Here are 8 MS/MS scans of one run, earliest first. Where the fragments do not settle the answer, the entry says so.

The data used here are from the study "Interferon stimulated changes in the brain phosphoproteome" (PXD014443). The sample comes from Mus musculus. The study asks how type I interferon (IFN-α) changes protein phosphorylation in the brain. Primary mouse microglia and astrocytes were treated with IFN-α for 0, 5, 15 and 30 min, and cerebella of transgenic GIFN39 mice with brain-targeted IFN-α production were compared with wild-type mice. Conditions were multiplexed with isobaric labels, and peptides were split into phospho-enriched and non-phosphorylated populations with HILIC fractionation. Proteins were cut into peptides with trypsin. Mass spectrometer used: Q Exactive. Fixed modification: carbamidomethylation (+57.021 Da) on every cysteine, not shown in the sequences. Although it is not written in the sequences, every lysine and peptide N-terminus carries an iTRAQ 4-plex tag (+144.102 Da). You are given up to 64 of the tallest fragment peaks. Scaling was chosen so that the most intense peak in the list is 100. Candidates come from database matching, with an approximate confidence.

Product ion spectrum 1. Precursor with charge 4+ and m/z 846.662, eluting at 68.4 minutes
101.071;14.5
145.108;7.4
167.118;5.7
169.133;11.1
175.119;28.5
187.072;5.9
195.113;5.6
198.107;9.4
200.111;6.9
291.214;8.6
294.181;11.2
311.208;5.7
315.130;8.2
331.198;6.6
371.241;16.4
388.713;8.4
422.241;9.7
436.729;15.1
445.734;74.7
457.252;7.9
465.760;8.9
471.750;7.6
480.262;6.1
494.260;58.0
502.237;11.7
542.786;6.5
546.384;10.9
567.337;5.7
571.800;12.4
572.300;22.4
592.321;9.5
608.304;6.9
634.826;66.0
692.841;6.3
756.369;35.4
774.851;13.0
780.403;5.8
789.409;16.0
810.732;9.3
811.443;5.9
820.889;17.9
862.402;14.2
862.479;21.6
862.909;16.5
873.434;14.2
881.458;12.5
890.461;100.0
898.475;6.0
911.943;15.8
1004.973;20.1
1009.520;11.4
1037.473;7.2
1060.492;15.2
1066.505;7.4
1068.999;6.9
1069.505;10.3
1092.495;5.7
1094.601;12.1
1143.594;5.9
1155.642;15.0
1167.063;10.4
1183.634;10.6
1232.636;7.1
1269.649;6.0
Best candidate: RPQYSNPPVQGEVM[+15.9949]EGADNQGAGEQGRPVR, probability 0.90
Labelled peaks:
  175.119 y_1+
  371.241 y_3+
  634.826 y_12++
  756.369 y_15++
  820.889 y_16++
  388.713 b_5++
  890.461 b_6+
  445.734 b_6++
  494.260 b_7++
  542.786 b_8++
  1183.634 b_9+
  592.321 b_9++
  567.337 y_5-NH3+
  881.458 y_8-NH3+
  1009.520 y_10-NH3+
  1092.495 y_21-NH3++
  873.434 b_6-NH3+
  436.729 b_6-H2O++
  1155.642 a_9+
  167.118 internal-PP-CO
  187.072 internal-GE
  195.113 internal-PP
  294.181 internal-PPV
  315.130 internal-QGE
  422.241 internal-PPVQ
  608.304 internal-PPVQGE
  101.071 immonium Q
  145.108 cleaved tag

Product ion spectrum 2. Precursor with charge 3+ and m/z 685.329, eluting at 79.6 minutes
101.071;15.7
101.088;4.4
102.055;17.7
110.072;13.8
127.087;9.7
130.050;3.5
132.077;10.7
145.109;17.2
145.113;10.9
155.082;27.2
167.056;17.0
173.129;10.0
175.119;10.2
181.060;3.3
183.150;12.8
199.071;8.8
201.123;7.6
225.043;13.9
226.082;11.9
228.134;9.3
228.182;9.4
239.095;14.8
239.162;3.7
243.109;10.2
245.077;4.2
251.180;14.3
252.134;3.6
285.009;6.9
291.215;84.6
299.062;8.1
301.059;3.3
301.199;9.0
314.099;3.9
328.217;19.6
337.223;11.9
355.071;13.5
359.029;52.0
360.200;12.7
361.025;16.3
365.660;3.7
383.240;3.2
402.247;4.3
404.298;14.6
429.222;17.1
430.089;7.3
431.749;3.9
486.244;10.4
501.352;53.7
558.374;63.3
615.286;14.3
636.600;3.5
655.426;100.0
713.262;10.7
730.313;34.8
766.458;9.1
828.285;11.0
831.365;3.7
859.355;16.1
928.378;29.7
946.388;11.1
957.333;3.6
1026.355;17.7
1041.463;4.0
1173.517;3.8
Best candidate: SQS[+79.9663]GEDESLNQPGPIK, probability 0.98
Labelled peaks:
  291.215 y_1+
  404.298 y_2+
  501.352 y_3+
  251.180 y_3++
  558.374 y_4+
  655.426 y_5+
  328.217 y_5++
  360.200 b_2+
  713.262 b_5+
  828.285 b_6+
  957.333 b_7+
  766.458 y_6-NH3+
  429.222 b_3-H3PO4+
  486.244 b_4-H3PO4+
  615.286 b_5-H3PO4+
  730.313 b_6-H3PO4+
  859.355 b_7-H3PO4+
  946.388 b_8-H3PO4+
  1026.355 b_8-H2O+
  1173.517 b_10-H3PO4+
  127.087 internal-PG-CO
  155.082 internal-PG
  173.129 internal-SL-CO
  201.123 internal-SL
  228.134 internal-LN
  243.109 internal-NQ
  245.077 internal-ED
  252.134 internal-PGP
  101.071 immonium Q
  102.055 immonium E
  145.109 cleaved tag

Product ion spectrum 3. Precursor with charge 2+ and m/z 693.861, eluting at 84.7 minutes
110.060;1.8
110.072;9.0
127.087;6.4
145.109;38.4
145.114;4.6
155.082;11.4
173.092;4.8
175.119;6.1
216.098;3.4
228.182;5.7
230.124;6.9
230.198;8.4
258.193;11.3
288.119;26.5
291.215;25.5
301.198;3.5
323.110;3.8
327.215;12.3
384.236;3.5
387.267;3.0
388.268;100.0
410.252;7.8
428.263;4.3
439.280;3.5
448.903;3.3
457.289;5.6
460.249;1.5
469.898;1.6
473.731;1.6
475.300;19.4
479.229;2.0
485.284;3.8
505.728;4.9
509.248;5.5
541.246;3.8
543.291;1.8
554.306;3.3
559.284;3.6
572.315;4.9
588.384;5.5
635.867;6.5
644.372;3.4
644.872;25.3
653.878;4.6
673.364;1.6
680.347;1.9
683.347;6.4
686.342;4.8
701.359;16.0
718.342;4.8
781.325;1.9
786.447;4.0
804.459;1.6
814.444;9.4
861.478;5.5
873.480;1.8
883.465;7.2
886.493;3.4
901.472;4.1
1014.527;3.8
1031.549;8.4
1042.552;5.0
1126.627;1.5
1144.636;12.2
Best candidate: LS[+79.9663]TGSELSPK, probability 0.95; alternatively LST[+79.9663]GSELSPK, probability 0.05
Positional isomers that this scan does not fully resolve.
Labelled peaks (best match):
  291.215 y_1+
  388.268 y_2+
  475.300 y_3+
  588.384 y_4+
  804.459 y_6+
  861.478 y_7+
  258.193 b_1+
  457.289 y_3-H2O+
  786.447 y_6-H2O+
  1031.549 y_9-H3PO4+
  327.215 b_2-H3PO4+
  428.263 b_3-H3PO4+
  485.284 b_4-H3PO4+
  572.315 b_5-H3PO4+
  701.359 b_6-H3PO4+
  781.325 b_6-H2O+
  814.444 b_7-H3PO4+
  901.472 b_8-H3PO4+
  230.198 a_1+
  644.872 parent-H3PO4++
  145.109 cleaved tag

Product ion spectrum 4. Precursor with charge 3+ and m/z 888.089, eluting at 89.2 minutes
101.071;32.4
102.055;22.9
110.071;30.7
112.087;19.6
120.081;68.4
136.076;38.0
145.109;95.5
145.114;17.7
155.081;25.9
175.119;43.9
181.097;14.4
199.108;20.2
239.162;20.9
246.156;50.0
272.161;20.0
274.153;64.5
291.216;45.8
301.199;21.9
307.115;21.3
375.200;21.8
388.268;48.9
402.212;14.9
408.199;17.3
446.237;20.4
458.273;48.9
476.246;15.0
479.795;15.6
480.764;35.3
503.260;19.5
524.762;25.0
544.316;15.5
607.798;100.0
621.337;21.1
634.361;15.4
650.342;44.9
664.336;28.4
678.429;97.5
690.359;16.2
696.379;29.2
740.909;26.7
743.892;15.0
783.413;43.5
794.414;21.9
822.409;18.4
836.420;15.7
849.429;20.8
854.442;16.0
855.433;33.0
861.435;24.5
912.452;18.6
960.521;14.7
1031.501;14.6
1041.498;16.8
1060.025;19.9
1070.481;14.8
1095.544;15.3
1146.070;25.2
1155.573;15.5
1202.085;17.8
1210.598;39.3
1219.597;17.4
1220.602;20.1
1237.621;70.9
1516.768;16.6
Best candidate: ETAGS[+79.9663]TNSRPSIPVEESPGRNPGV, probability 0.55; alternatively ETAGSTNSRPS[+79.9663]IPVEESPGRNPGV, probability 0.15; alternatively ETAGST[+79.9663]NSRPSIPVEESPGRNPGV, probability 0.15
Positional isomers that this scan does not fully resolve.
Labelled peaks (best match):
  272.161 y_3+
  696.379 y_7+
  783.413 y_8+
  912.452 y_9+
  1041.498 y_10+
  1237.621 y_12+
  274.153 b_1+
  375.200 b_2+
  446.237 b_3+
  503.260 b_4+
  1219.597 y_12-H2O+
  1220.602 y_12-NH3+
  1516.768 y_15-H2O+
  1060.025 y_21-H3PO4++
  1095.544 y_22-H3PO4++
  1146.070 y_23-H3PO4++
  607.798 b_11-H3PO4++
  664.336 b_12-H3PO4++
  246.156 a_1+
  855.433 parent-H3PO4+++
  102.055 immonium E
  112.087 immonium R-NH3
  145.109 cleaved tag

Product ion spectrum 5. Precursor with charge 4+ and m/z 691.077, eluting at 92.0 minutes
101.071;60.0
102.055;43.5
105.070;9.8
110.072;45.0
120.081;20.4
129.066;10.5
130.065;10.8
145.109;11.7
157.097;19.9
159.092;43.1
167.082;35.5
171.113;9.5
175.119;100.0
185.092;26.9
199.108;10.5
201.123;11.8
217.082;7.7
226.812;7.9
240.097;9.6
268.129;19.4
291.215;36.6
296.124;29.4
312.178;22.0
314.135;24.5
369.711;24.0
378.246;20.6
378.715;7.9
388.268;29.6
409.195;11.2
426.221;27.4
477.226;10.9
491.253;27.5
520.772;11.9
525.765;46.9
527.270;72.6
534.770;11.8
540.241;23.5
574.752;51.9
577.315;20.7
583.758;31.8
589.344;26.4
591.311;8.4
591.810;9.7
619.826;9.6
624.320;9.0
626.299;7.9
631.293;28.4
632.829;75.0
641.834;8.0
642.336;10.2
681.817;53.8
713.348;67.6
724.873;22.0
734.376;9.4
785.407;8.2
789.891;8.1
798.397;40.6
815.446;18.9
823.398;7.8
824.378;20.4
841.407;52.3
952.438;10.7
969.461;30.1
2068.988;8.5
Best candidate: RRPS[+79.9663]DENSITPSEVQQWTNHR, probability 0.99
Labelled peaks:
  175.119 y_1+
  312.178 y_2+
  426.221 y_3+
  527.270 y_4+
  713.348 y_5+
  841.407 y_6+
  969.461 y_7+
  534.770 y_8++
  798.397 y_13++
  540.241 b_7++
  583.758 b_8++
  409.195 y_3-NH3+
  823.398 y_6-H2O+
  824.378 y_6-NH3+
  952.438 y_7-NH3+
  525.765 y_8-H2O++
  789.891 y_13-NH3++
  369.711 b_5-H3PO4++
  491.253 b_7-H3PO4++
  574.752 b_8-H2O++
  591.311 b_9-H3PO4++
  631.293 b_9-H2O++
  641.834 b_10-H3PO4++
  681.817 b_10-H2O++
  157.097 internal-PS-CO
  167.082 internal-PS-H2O
  171.113 internal-TP-CO
  185.092 internal-PS
  199.108 internal-TP
  201.123 internal-SI
  217.082 internal-SE
  296.124 internal-PSE-H2O
  314.135 internal-PSE
  101.071 immonium Q
  102.055 immonium E
  110.072 immonium H
  159.092 immonium W
  145.109 cleaved tag
  591.810 b_9-H3PO4++ M+1
  642.336 b_10-H3PO4++ M+1

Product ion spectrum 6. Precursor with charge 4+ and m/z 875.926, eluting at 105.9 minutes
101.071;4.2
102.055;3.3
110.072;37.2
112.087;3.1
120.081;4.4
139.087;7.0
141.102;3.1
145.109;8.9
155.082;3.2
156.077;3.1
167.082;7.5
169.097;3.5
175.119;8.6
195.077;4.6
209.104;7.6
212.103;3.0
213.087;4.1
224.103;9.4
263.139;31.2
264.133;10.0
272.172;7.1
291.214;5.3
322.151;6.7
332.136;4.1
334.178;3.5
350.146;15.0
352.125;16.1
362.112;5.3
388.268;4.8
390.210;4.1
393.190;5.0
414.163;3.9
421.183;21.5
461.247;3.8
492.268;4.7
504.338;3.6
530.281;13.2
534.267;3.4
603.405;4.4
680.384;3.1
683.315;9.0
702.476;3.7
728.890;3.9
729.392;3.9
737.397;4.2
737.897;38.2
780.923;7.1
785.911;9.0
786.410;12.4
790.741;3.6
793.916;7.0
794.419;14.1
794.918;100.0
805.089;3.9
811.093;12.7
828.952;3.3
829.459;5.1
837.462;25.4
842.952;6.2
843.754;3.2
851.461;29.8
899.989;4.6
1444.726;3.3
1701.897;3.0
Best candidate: SKVVGGRENGSDNLPPS[+79.9663]PGSGDQTLPDHAPF, probability 0.55; alternatively SKVVGGRENGSDNLPPSPGS[+79.9663]GDQTLPDHAPF, probability 0.15; alternatively SKVVGGRENGSDNLPPSPGSGDQT[+79.9663]LPDHAPF, probability 0.15
Positional isomers that this scan does not fully resolve.
Labelled peaks (best match):
  263.139 y_2+
  334.178 y_3+
  683.315 y_6+
  504.338 b_2+
  603.405 b_3+
  702.476 b_4+
  680.384 b_11++
  737.897 b_12++
  492.268 b_12+++
  794.918 b_13++
  530.281 b_13+++
  851.461 b_14++
  899.989 b_15++
  728.890 b_12-H2O++
  785.911 b_13-H2O++
  786.410 b_13-NH3++
  842.952 b_14-NH3++
  141.102 internal-AP-CO
  155.082 internal-PG
  169.097 internal-AP
  209.104 internal-HA
  213.087 internal-PD
  350.146 internal-PDH
  362.112 internal-PPS[+79.9663]
  414.163 internal-PGSGD
  421.183 internal-PDHA
  101.071 immonium Q
  102.055 immonium E
  110.072 immonium H
  112.087 immonium R-NH3
  120.081 immonium F
  145.109 cleaved tag
  729.392 b_12-H2O++ M+1

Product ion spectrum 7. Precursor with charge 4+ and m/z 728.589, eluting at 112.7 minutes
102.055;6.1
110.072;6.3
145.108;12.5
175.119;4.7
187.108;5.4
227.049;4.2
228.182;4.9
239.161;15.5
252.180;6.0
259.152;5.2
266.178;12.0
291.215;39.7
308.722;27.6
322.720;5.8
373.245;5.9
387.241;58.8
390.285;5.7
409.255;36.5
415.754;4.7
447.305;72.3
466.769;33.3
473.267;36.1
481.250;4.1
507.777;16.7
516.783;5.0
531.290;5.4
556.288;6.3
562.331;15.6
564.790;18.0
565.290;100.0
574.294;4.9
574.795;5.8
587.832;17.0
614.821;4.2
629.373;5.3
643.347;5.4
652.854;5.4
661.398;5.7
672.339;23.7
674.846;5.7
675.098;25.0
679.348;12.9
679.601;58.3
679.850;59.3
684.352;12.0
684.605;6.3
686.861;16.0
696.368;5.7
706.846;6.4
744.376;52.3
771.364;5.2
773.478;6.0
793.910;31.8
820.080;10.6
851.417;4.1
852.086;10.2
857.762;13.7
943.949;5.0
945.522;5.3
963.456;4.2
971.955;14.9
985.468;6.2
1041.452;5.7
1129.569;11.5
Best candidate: NKLEGDS[+79.9663]DVDS[+79.9663]ELEDRVDGVK, probability 0.99
Labelled peaks:
  291.215 y_1+
  390.285 y_2+
  447.305 y_3+
  562.331 y_4+
  661.398 y_5+
  409.255 y_6++
  466.769 y_7++
  531.290 y_8++
  587.832 y_9++
  259.152 b_1+
  266.178 b_2++
  322.720 b_3++
  773.478 b_4+
  387.241 b_4++
  415.754 b_5++
  945.522 b_6+
  473.267 b_6++
  643.347 y_10-H2O++
  686.861 y_11-H3PO4++
  744.376 y_12-H3PO4++
  793.910 y_13-H3PO4++
  851.417 y_14-H3PO4++
  507.777 b_7-H3PO4++
  1129.569 b_8-H3PO4+
  565.290 b_8-H3PO4++
  614.821 b_9-H3PO4++
  672.339 b_10-H3PO4++
  102.055 immonium E
  145.108 cleaved tag

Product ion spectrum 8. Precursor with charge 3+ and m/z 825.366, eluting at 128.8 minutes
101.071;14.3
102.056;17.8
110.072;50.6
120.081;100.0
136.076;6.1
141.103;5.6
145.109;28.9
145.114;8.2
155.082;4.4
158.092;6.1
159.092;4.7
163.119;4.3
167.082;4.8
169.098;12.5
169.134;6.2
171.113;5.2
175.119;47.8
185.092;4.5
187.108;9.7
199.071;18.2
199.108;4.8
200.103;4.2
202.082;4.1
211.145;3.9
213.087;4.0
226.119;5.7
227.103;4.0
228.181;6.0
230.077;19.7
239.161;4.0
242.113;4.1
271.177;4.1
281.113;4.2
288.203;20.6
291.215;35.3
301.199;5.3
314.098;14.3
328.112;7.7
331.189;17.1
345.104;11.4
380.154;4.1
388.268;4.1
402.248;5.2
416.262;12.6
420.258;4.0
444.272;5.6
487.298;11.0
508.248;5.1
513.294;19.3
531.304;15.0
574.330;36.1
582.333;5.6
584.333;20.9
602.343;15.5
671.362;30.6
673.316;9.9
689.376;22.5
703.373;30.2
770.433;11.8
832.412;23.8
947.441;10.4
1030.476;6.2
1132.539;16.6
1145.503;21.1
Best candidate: WLSASVNDDVDT[+79.9663]DEESAQLR, probability 0.99
Labelled peaks:
  175.119 y_1+
  288.203 y_2+
  416.262 y_3+
  487.298 y_4+
  574.330 y_5+
  703.373 y_6+
  832.412 y_7+
  947.441 y_8+
  331.189 b_1+
  444.272 b_2+
  531.304 b_3+
  602.343 b_4+
  689.376 b_5+
  1132.539 b_9+
  158.092 y_1-NH3+
  271.177 y_2-NH3+
  1030.476 y_9-H3PO4+
  1145.503 y_10-H3PO4+
  513.294 b_3-H2O+
  584.333 b_4-H2O+
  671.362 b_5-H2O+
  770.433 b_6-H2O+
  169.098 internal-SV-H2O
  187.108 internal-SV
  200.103 internal-AQ
  202.082 internal-ND-CO
  230.077 internal-ND
  345.104 internal-NDD
  101.071 immonium Q
  102.056 immonium E
  159.092 immonium W
  145.109 cleaved tag